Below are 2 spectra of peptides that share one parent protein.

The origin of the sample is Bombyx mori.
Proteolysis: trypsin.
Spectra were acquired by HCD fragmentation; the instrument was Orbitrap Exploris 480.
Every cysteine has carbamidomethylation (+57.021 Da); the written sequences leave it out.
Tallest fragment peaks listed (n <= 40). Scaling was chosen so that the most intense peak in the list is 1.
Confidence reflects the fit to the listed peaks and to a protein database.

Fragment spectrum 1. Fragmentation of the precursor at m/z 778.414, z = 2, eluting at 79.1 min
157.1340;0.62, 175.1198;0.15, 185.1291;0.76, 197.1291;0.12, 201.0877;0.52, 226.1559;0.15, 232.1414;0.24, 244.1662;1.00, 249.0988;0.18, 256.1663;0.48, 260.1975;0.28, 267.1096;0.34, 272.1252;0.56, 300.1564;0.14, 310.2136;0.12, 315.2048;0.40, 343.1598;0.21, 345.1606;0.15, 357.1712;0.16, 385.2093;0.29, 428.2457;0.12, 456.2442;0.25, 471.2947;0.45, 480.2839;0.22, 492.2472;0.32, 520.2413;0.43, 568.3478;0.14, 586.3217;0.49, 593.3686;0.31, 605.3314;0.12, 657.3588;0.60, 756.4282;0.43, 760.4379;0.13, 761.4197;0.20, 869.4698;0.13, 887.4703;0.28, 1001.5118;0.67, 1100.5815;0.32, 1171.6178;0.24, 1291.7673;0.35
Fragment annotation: 244.17 -> y2, 315.20 -> y3, 471.29 -> y5, 586.32 -> y6, 657.36 -> y7, 756.43 -> y8, 887.47 -> y9, 1001.51 -> y10, 1100.58 -> y11, 1171.62 -> y12, 185.13 -> b2, 256.17 -> b3, 385.21 -> b4, 456.24 -> b5, 226.16 -> y2-H2O, 157.13 -> a2, 201.09 -> int AE, 272.13 -> int AEA, 300.16 -> int EAV, 343.16 -> int VAN[Deamidated]G, 345.16 -> int VNM
ID: ALAEAVNMVAN[Deamidated]GVAPK (very high)

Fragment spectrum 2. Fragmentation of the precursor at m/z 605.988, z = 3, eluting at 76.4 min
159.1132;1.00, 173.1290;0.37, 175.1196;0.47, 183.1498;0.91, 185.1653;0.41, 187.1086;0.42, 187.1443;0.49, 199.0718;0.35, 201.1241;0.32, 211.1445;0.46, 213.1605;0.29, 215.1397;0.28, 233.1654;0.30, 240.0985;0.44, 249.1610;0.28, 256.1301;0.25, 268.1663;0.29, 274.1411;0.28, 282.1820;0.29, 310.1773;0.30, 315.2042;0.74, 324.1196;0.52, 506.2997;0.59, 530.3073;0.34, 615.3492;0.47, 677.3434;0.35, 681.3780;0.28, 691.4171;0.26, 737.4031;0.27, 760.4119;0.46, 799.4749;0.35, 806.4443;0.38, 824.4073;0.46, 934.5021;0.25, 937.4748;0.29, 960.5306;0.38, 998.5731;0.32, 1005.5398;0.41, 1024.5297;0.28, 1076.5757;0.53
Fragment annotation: 310.18 -> y2, 506.30 -> y4, 691.42 -> y6, 806.44 -> y7, 934.50 -> y8, 1005.54 -> y9, 1076.58 -> y10, 681.38 -> y13^2, 324.12 -> b3-H2O, 282.18 -> int PLA
ID: EDPLATIAAQN[Deamidated]GKPVYK (very high)

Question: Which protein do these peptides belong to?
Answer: 10-formyltetrahydrofolate dehydrogenase (A0A8R2M4A7).

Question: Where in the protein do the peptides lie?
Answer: EDPLATIAAQNGKPVYK (53-69), ALAEAVNMVANGVAPK (189-204).

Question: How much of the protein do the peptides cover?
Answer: Residues covered: 33; residues in the protein: 926; coverage: 4%.